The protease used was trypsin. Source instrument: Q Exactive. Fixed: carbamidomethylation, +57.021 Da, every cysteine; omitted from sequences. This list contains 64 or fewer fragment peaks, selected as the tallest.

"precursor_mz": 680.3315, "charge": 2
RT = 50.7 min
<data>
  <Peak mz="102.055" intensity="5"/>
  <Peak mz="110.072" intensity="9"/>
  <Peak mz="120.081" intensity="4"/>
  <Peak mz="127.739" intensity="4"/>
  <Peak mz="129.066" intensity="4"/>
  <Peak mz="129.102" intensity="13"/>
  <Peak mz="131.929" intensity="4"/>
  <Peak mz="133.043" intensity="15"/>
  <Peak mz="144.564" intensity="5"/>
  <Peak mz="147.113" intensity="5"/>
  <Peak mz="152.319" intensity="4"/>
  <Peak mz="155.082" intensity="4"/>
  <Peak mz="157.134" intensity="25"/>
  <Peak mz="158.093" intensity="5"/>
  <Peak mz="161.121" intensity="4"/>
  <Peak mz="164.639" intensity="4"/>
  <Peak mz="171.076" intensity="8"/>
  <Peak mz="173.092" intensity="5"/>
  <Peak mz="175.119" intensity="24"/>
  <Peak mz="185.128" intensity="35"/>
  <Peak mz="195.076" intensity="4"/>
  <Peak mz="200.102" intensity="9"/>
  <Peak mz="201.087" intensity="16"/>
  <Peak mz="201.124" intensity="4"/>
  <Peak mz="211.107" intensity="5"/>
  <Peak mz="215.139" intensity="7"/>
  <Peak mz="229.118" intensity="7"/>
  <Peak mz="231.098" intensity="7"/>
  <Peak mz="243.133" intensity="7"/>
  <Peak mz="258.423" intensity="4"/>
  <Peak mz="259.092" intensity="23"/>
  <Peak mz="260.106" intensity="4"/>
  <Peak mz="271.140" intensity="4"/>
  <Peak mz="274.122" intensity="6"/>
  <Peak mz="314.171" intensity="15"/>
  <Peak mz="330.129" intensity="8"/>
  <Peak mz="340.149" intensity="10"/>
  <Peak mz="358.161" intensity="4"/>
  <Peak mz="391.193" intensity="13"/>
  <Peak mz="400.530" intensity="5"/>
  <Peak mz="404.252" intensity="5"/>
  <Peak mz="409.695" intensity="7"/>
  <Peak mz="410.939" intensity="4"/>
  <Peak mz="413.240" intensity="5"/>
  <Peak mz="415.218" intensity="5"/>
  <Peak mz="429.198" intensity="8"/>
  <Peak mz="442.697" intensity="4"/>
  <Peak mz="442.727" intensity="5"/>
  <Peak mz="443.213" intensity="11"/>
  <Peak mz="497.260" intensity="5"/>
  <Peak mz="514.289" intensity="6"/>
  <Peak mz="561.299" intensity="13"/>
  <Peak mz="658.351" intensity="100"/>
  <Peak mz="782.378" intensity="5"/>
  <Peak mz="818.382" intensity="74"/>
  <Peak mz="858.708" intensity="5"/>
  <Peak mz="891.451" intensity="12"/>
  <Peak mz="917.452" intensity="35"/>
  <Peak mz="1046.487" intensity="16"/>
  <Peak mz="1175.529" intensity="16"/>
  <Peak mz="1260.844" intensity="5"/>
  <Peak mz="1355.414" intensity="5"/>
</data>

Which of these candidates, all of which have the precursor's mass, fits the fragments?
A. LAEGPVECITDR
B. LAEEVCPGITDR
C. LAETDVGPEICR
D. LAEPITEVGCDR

Option B, LAEEVCPGITDR. Ion matches (b and y): 6 for A, 12 for B, 6 for C and 5 for D.

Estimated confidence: 0.99
Peak assignments: 102.055 = immonium E, 133.043 = immonium C(cam), 155.082 = PG internal, 157.134 = a2+, 158.093 = y1-NH3+, 173.092 = AE-CO internal, 175.119 = y1+, 185.128 = b2+, 201.087 = AE internal, 201.124 = EV-CO internal, 211.107 = EV-H2O internal, 215.139 = IT internal, 229.118 = EV internal, 231.098 = EE-CO internal, 259.092 = EE internal, 260.106 = VC internal, 314.171 = b3+, 330.129 = AEE internal, 340.149 = EEV-H2O internal, 358.161 = EEV internal, 391.193 = y3+, 409.695 = y7++, 415.218 = a4+, 429.198 = AEEV internal, 443.213 = b4+, 561.299 = y5+, 658.351 = y6+, 818.382 = y7+, 917.452 = y8+, 1046.487 = y9+, 1175.529 = y10+